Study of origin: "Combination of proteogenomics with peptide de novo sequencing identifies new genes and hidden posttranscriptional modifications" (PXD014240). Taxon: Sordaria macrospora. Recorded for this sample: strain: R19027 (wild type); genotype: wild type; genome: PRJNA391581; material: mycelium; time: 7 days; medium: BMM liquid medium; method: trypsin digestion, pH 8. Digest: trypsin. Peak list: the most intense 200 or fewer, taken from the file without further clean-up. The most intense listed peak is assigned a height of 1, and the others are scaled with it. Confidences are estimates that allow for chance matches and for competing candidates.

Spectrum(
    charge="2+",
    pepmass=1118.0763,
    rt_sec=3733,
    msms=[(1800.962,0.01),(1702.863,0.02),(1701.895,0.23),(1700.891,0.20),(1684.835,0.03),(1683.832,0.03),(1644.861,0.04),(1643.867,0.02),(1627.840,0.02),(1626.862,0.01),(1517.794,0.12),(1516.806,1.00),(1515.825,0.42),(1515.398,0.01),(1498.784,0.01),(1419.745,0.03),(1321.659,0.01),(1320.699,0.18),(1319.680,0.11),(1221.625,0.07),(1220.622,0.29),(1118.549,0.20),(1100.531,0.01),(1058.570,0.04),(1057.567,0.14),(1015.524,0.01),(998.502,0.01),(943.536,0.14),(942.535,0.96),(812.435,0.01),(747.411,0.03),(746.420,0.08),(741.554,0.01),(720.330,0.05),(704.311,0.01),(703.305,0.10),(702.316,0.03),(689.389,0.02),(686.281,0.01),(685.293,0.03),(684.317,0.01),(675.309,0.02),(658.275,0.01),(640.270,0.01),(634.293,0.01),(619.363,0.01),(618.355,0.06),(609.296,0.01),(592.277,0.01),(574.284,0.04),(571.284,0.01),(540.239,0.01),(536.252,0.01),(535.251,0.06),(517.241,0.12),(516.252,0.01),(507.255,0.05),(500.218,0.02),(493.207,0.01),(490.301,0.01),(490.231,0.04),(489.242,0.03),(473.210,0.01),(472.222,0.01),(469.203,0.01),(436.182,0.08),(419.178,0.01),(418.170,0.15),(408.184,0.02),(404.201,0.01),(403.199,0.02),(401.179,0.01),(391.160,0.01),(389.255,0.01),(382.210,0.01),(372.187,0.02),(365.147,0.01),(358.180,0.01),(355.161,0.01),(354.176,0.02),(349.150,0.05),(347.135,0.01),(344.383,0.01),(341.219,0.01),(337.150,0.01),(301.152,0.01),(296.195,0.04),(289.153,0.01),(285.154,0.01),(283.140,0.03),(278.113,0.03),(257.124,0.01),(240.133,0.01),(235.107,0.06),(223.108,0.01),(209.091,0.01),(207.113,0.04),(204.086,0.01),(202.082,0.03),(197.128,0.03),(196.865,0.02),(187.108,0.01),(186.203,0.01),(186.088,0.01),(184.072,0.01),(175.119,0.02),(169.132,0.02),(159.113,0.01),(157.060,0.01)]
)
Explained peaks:
942.535 → y10
1515.825 → y15
1220.622 → y12
1701.895 → y17 M+1
1700.891 → y17
418.170 → b4-H2O
1057.567 → y11
943.536 → y10 M+1
517.241 → b5-H2O
1319.680 → y13
703.305 → b7-NH3
746.420 → y8
436.182 → b4
1221.625 → y12 M+1
235.107 → b2
618.355 → y6
535.251 → b5
720.330 → b7
507.255 → a5
349.150 → b3
574.284 → internal PVVYD
207.113 → a2
1058.570 → y11 M+1
296.195 → internal PVV
283.140 → internal GQP
202.082 → internal NS
702.316 → b7-H2O
197.128 → internal PV
278.113 → internal YN
408.184 → a4
175.119 → y1
372.187 → internal SVGQ
689.389 → y7
169.132 → internal PV-CO
1643.867 → y16
301.152 → internal NSV
1626.862 → y16-NH3
347.135 → internal YNS-H2O
1498.784 → y15-NH3
592.277 → b6
998.502 → b10-NH3
490.301 → y4
285.154 → internal VGQ
1015.524 → b10
187.108 → internal SV
382.210 → internal VGQP
365.147 → internal YNS
389.255 → y3
704.311 → b7-NH3 M+1
257.124 → internal GAGA
159.113 → internal SV-CO
186.088 → internal GQ
184.072 → internal NS-H2O
619.363 → y6 M+1
536.252 → b5 M+1
419.178 → b4-H2O M+1
Top hit: AYNSVGQPVVYDPVGAGATTLR 0.99
Modifications: none; Chemical formula: C99H155N27O32; Share of listed intensity explained: 64%; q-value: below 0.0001; Source protein: Thiamine phosphate synthase/TenI domain-containing protein (SMACR_02265, A0A8S8ZJF8); Position in protein: 324-345; Species: Sordaria macrospora